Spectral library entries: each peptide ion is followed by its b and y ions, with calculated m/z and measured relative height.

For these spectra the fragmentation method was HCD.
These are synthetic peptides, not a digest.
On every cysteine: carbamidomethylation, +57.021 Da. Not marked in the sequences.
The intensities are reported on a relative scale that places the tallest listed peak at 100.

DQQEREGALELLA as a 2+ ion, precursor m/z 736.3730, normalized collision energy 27
203.14:18(y2) 244.09:6(b2) 316.22:5(y3)
372.15:2(b3) 445.27:2(y4) 457.70:7(b8++)
514.24:23(b9++) 578.77:100(b10++) 635.31:34(b11++)
657.30:4(b5) 691.85:5(b12++) 786.34:3(b6)
843.36:2(b7) 914.40:16(b8) 1027.48:13(b9)
1156.52:37(b10) 1269.61:23(b11)

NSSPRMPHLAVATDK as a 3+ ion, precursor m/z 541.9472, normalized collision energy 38
147.11:100(y1) 202.08:36(b2) 262.14:44(y2)
337.16:20(b6++) 363.19:55(y3) 434.22:62(y4)
454.21:97(b8++) 510.76:38(b9++) 533.29:46(y5)
541.79:12(y10++) 546.27:53(b10++) 595.81:22(b11++)
604.33:74(y6) 668.36:23(y12++) 673.31:47(b6)
711.88:15(y13++) 717.41:34(y7) 755.40:13(y14++)
770.36:11(b7) 854.47:8(y8) 907.42:39(b8)
951.53:5(y9) 1190.61:5(b11)

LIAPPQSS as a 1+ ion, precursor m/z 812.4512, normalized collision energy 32
106.05:1(y1) 227.18:2(b2) 298.21:1(b3)
321.14:2(y3) 418.19:17(y4) 515.25:100(y5)
586.28:8(y6)

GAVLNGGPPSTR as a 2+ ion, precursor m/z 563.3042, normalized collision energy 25
129.07:2(b2) 175.12:3(y1) 228.13:85(b3)
276.17:3(y2) 341.22:24(b4) 363.20:3(y3)
393.20:4(y8++) 449.74:24(y9++) 455.26:9(b5)
460.25:6(y4) 499.27:11(y10++) 512.28:4(b6)
557.30:61(y5) 569.30:5(b7) 614.33:30(y6)
671.35:76(y7) 785.39:100(y8) 898.47:34(y9)
997.54:1(y10)

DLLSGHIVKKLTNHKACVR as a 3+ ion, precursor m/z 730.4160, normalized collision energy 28
175.12:26(y1) 229.12:70(b2) 342.20:23(b3)
385.71:16(y6++) 429.23:5(b4) 434.22:6(y3)
442.73:12(y7++) 493.25:15(y8++) 505.26:35(y4)
546.33:5(b10++) 549.80:13(y9++) 602.87:10(b11++)
613.84:13(y10++) 623.31:14(b6) 633.35:30(y5)
653.40:7(b12++) 677.89:16(y11++) 710.42:10(b13++)
727.42:48(y12++) 736.40:15(b7) 770.41:26(y6)
778.95:19(b14++) 783.97:37(y13++) 835.47:7(b8)
843.00:14(b15++) 852.50:31(y14++) 881.01:40(y15++)
884.45:13(y7) 924.52:100(y16++) 963.56:4(b9)
981.06:42(y17++) 985.50:16(y8) 1008.06:5(b18++)
1098.58:5(y9) 1226.68:6(y10)

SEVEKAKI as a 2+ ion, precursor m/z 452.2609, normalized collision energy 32
132.10:19(y1) 217.08:100(b2) 260.20:20(y2)
316.15:11(b3) 331.23:16(y3) 344.22:16(y6++)
386.71:2(b7++) 408.74:6(y7++) 445.19:6(b4)
459.33:25(y4) 573.29:3(b5) 588.37:40(y5)
644.33:11(b6) 687.44:67(y6) 772.42:5(b7)
816.48:2(y7)

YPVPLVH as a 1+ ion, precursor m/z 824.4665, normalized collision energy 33
156.08:51(y1) 255.15:31(y2) 261.12:21(b2)
360.19:16(b3) 465.28:100(y4) 570.33:19(b5)
669.40:18(b6)

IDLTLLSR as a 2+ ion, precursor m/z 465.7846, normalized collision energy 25
175.12:3(y1) 229.12:66(b2) 262.15:14(y2)
342.20:16(b3) 351.73:13(y6++) 375.24:32(y3)
443.25:14(b4) 488.32:57(y4) 556.33:5(b5)
589.37:83(y5) 669.42:1(b6) 702.45:100(y6)
817.48:69(y7)

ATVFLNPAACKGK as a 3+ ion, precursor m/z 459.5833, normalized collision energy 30
147.11:4(y1) 173.09:28(b2) 204.13:6(y2)
332.23:5(y3) 366.20:38(y7++) 419.23:3(b4)
423.22:26(y8++) 479.76:14(y9++) 492.26:11(y4)
553.29:33(y10++) 563.30:32(y5) 602.83:12(y11++)
634.33:15(y6) 646.36:3(b6) 653.35:9(y12++)
731.39:100(y7) 845.43:36(y8) 958.51:19(y9)
1105.58:5(y10)

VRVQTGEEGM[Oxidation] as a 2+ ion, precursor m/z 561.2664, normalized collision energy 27
166.05:83(y1) 223.07:85(y2) 256.18:16(b2)
352.12:13(y3) 355.25:8(b3) 478.74:4(b9++)
483.30:43(b4) 538.18:14(y5) 584.35:23(b5)
639.23:19(y6) 641.37:12(b6) 770.42:73(b7)
866.36:10(y8) 899.46:100(b8) 956.48:74(b9)

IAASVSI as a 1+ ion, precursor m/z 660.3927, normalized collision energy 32
132.10:6(y1) 185.13:100(b2) 219.13:78(y2)
256.17:62(b3) 318.20:16(y3) 343.20:65(b4)
405.23:9(y4) 442.27:20(b5) 476.27:6(y5)
529.30:7(b6) 547.31:4(y6)

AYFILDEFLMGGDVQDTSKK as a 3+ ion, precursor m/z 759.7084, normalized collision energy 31
147.11:9(y1) 235.11:100(b2) 275.21:3(y2)
362.24:10(y3) 382.18:69(b3) 463.29:17(y4)
495.26:12(b4) 517.76:7(y10++) 578.31:14(y5)
583.28:11(y11++) 608.34:1(b5) 639.82:12(y12++)
706.37:14(y6) 713.36:14(y13++) 777.88:16(y14++)
805.44:17(y7) 835.39:34(y15++) 852.41:1(b7)
891.93:67(y16++) 920.47:8(y8) 948.47:30(y17++)
977.49:23(y9) 999.48:2(b8) 1022.01:30(y18++)
1034.51:96(y10) 1165.55:70(y11) 1278.64:24(y12)
1425.70:7(y13) 1554.75:1(y14)